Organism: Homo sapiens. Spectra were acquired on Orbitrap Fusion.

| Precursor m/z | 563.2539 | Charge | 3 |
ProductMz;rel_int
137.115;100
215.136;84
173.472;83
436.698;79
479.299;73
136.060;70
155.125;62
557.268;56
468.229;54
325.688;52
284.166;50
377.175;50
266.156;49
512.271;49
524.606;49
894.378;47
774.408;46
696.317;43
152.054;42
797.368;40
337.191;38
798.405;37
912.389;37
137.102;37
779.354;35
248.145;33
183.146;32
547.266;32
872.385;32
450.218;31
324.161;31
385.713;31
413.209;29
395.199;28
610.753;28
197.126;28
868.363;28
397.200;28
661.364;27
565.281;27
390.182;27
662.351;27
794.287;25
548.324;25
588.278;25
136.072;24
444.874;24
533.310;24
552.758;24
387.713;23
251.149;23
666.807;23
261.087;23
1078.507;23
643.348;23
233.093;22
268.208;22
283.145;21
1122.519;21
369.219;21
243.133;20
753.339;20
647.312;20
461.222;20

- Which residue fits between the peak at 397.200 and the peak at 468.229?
  The gap equals 71.029 and corresponds to alanine (A), which has a residue mass of 71.037.

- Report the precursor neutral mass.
  By the relation M = (m/z − 1.00728) × 3, M is 1686.740 Da.

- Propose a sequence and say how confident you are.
  MEK[+8.0142]APIDTS[+79.9663]DVEEK[+8.0142]
Certainty: very likely

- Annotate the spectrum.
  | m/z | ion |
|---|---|
| 137.115 | y1-H2O |
| 155.125 | y1 |
| 233.093 | a2 |
| 261.087 | b2 |
| 266.156 | y2-H2O |
| 283.145 | b5++ |
| 284.166 | y2 |
| 337.191 | internal EK[+8.0142]A |
| 395.199 | y3-H2O |
| 397.200 | b3 |
| 413.209 | y3 |
| 450.218 | b4-H2O |
| 468.229 | b4 |
| 512.271 | y4 |
| 547.266 | b5-H2O |
| 565.281 | b5 |
| 610.753 | y10++ |
| 696.317 | y6-H3PO4 |
| 794.287 | y6 |
| 797.368 | y7-H3PO4 |
| 912.389 | y8-H3PO4 |
| 1122.519 | y10-H3PO4 |

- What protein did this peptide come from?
  Exosome complex component RRP45 (EXOSC9, Q06265), residues 298 to 311.

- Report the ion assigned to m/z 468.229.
  Identity of m/z 468.229: b4 - the first 4 residues (MEKA), charge 1+.

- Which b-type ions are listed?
  b2, b3, b4 and b5.